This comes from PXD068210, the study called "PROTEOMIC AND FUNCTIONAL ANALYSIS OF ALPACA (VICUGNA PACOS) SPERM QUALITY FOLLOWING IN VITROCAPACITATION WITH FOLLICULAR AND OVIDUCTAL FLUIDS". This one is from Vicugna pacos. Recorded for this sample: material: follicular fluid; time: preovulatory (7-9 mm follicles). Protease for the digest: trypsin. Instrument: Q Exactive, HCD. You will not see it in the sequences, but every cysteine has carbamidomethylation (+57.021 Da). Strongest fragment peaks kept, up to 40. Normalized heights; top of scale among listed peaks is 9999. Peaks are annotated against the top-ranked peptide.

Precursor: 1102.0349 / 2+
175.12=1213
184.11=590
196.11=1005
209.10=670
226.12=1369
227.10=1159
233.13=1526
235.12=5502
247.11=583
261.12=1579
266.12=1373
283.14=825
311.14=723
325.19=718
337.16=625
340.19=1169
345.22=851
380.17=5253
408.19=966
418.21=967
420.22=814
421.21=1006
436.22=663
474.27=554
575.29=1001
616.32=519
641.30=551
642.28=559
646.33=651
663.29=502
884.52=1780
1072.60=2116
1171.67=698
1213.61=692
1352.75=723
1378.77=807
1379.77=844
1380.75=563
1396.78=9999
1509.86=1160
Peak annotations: 575.29 is y4+ | 646.33 is y5+ +A | 235.12 is b2+ +HP | 616.32 is b10++ | 420.22 is y3-H2O+ | 421.21 is y3-NH3+ | 380.17 is b3-H2O+ | 1213.61 is b10-H2O+ | 340.19 is int. PEL | 408.19 is int. PYF
Putative peptide: HPYFYAPELLYYAHQYK
Probability: 90%
Alternatives: none found
Mods: none | Chemical formula: C110H143N23O26 | Theoretical neutral mass: 2202.0575 Da | Precursor mass error: -1.0 ppm | Share of listed intensity explained: 32% | Backbone bonds with an ion: 4 of 16 | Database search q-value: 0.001 | Organism: Vicugna pacos | Order not fixed by the main ion series: H1-P2, Y3-L10, H14-K17